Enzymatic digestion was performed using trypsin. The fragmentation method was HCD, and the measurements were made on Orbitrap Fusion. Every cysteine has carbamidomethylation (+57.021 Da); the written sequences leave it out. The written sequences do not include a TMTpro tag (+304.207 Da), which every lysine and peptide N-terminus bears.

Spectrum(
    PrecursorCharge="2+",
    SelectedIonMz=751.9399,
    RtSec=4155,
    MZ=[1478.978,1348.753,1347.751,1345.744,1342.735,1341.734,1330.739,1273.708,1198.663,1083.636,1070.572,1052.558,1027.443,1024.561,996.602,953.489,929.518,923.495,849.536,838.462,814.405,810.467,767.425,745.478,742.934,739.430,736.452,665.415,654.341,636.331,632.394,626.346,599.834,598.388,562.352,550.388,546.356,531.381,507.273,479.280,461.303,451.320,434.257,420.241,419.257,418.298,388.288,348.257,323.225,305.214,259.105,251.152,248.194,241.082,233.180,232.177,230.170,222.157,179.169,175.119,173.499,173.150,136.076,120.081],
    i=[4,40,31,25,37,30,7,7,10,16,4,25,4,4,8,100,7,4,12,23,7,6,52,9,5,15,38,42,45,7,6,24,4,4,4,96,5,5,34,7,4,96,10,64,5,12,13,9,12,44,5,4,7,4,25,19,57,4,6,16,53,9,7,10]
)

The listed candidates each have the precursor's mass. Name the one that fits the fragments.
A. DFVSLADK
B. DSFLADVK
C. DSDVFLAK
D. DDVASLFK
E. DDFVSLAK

Answer: B, DSFLADVK. Matches (b and y ions) = 5 for A, 14 for B, 6 for C, 5 for D and 4 for E.

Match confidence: 0.99
Matched peaks: imm(F) 120.08; cleaved tag 305.21; b1 420.24; y1 451.32; a2 479.28; b2 507.27; y2 550.39; a3 626.35; b3-H2O 636.33; b3 654.34; y3 665.42; y4 736.45; a4 739.43; p-H2O++ 742.93; b4 767.43; a5 810.47; b5 838.46; y5 849.54; b6 953.49; y6 996.60; a7 1024.56; b7 1052.56; y7 1083.64